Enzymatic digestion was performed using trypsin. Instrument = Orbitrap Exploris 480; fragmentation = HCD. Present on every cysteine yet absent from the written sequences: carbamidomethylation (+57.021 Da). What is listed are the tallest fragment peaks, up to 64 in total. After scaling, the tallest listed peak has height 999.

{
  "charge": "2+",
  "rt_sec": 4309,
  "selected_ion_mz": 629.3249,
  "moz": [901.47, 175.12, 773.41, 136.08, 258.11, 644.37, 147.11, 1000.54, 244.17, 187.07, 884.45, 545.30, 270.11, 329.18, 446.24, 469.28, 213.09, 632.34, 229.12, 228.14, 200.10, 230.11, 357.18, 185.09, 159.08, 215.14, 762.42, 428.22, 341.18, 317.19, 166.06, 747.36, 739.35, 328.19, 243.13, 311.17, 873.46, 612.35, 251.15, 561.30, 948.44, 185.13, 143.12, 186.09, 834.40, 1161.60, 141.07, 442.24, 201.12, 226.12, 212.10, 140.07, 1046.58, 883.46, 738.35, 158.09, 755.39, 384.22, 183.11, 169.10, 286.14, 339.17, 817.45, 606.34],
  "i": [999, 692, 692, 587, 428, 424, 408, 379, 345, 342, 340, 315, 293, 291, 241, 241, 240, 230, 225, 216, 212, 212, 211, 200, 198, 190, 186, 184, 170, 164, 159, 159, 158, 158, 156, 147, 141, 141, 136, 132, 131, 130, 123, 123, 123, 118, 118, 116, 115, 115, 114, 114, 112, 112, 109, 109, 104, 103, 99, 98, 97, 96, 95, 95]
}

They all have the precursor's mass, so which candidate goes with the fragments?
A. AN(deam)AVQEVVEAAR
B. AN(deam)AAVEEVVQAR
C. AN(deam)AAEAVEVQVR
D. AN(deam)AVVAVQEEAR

Candidate A.

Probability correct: 98%
Marked peaks: 158.09 y1-NH3, 159.08 a2, 175.12 y1, 187.07 b2, 201.12 int. EV-CO, 228.14 int. VQ, 229.12 int. EV, 230.11 a3, 258.11 b3, 286.14 int. N(deam)AV, 317.19 y3, 328.19 int. EVV, 329.18 a4, 357.18 b4, 428.22 y4-H2O, 442.24 y8-H2O(2+), 446.24 y4, 545.30 y5, 644.37 y6, 773.41 y7, 883.46 y8-H2O, 884.45 y8-NH3, 901.47 y8, 1000.54 y9